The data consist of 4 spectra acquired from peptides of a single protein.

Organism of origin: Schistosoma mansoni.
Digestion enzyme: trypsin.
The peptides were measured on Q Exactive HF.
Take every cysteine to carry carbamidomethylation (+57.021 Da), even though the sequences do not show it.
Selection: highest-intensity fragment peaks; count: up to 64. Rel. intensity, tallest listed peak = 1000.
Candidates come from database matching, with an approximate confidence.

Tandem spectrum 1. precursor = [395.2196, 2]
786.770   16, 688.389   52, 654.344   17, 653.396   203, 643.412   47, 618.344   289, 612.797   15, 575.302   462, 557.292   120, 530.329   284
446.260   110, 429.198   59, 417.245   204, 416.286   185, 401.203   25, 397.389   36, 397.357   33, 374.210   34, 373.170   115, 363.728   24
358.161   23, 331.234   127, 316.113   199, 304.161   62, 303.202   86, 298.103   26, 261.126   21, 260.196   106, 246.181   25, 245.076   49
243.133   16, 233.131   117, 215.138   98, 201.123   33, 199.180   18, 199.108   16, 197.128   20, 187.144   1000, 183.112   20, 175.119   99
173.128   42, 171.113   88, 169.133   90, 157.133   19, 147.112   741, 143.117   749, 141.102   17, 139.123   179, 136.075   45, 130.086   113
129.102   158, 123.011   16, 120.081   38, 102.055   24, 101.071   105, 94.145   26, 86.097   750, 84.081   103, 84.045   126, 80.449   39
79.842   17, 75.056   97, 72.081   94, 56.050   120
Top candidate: TLEDALK
Confidence: 0.99
Not ruled out: none
Fragment ions: {"147.112": "y1+", "260.196": "y2+", "331.234": "y3+", "446.260": "y4+", "575.302": "y5+", "688.389": "y6+", "215.138": "b2+", "129.102": "y1-H2O+", "130.086": "y1-NH3+", "557.292": "y5-H2O+", "197.128": "b2-H2O+", "187.144": "a2+", "243.133": "internal LE", "245.076": "internal ED", "298.103": "internal EDA-H2O", "316.113": "internal EDA", "358.161": "internal LED", "429.198": "internal LEDA", "84.045": "imm E-H2O", "84.081": "imm K-NH3", "86.097": "imm L/I", "102.055": "imm E"}
Probably mixed in: GISDLGVK (2+, m/z 394.73): b2+ 171.113, y2+ 246.181, y3+ 303.202, b4+ 373.170, y4+ 416.286, y6+ 618.344

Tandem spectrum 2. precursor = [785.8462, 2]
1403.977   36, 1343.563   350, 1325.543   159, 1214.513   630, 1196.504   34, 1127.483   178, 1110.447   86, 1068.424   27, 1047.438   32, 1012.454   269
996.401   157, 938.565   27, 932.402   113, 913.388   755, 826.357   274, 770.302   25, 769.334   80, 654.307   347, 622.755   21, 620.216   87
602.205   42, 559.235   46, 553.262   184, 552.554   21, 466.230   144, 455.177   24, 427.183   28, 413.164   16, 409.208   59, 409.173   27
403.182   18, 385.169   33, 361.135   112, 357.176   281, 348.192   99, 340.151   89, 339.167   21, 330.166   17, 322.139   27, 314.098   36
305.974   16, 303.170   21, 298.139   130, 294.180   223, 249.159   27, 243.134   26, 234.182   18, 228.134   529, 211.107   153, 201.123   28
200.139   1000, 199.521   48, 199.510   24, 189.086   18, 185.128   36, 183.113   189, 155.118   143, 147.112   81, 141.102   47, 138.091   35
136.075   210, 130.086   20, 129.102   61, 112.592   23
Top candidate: NLESDVSGDTSGDFK
Confidence: 0.99
Not ruled out: none
Fragment ions: {"147.112": "y1+", "294.180": "y2+", "409.208": "y3+", "466.230": "y4+", "553.262": "y5+", "654.307": "y6+", "769.334": "y7+", "385.169": "y7++", "826.357": "y8+", "913.388": "y9+", "1012.454": "y10+", "1127.483": "y11+", "1214.513": "y12+", "1343.563": "y13+", "228.134": "b2+", "357.176": "b3+", "559.235": "b5+", "129.102": "y1-H2O+", "130.086": "y1-NH3+", "1110.447": "y11-NH3+", "1196.504": "y12-H2O+", "1325.543": "y13-H2O+", "211.107": "b2-NH3+", "339.167": "b3-H2O+", "340.151": "b3-NH3+", "427.183": "b4-NH3+", "200.139": "a2+", "189.086": "internal TS", "243.134": "internal LE", "330.166": "internal LES", "361.135": "internal SGDT"}

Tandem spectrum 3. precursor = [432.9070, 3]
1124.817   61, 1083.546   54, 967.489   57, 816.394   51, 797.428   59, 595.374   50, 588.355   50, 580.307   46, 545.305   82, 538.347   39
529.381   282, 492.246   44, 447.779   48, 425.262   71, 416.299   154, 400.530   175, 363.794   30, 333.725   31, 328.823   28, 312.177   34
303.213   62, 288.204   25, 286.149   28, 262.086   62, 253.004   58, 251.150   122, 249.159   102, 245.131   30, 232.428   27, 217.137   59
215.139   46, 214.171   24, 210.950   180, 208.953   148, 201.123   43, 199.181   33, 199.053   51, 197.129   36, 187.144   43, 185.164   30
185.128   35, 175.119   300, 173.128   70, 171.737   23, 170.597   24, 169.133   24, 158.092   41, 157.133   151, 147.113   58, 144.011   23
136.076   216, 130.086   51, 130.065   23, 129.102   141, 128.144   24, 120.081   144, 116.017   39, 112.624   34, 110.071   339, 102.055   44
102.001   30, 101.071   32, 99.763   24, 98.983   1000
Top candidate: CEIDLHLIKR
Confidence: 0.99
Not ruled out: none
Fragment ions: {"175.119": "y1+", "303.213": "y2+", "416.299": "y3+", "529.381": "y4+", "333.725": "y5++", "447.779": "y7++", "158.092": "y1-NH3+", "262.086": "a2+", "102.055": "imm E", "110.071": "imm H"}

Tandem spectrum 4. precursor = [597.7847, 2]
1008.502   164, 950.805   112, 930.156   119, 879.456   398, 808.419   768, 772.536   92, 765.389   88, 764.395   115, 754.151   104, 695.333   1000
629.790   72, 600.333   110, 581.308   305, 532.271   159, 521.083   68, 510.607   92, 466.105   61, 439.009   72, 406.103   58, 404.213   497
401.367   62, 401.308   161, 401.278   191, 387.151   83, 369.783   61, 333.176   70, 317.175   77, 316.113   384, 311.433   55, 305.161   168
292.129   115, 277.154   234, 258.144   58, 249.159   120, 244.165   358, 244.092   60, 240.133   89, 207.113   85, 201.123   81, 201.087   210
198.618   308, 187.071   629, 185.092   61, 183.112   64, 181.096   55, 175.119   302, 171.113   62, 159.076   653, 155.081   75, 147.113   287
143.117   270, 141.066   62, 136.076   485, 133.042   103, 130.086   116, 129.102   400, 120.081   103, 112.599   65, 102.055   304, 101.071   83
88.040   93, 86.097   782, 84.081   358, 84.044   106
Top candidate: DAEALYQAGEK
Confidence: 0.99
Not ruled out: none
Fragment ions: {"147.113": "y1+", "333.176": "y3+", "404.213": "y4+", "532.271": "y5+", "695.333": "y6+", "808.419": "y7+", "879.456": "y8+", "1008.502": "y9+", "187.071": "b2+", "316.113": "b3+", "387.151": "b4+", "129.102": "y1-H2O+", "130.086": "y1-NH3+", "258.144": "y2-H2O+", "88.040": "a1+", "159.076": "a2+", "201.087": "internal AE", "249.159": "internal LY-CO", "277.154": "internal LY", "292.129": "internal YQ", "84.044": "imm E-H2O", "84.081": "imm K-NH3", "86.097": "imm L/I", "101.071": "imm Q", "102.055": "imm E", "136.076": "imm Y"}

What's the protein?
Annexin (G4VI62).

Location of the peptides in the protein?
NLESDVSGDTSGDFK (147-161), DAEALYQAGEK (186-196), TLEDALK (231-237), CEIDLHLIKR (288-297).

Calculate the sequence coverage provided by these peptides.
That is 43 of 331 residues, so 13%.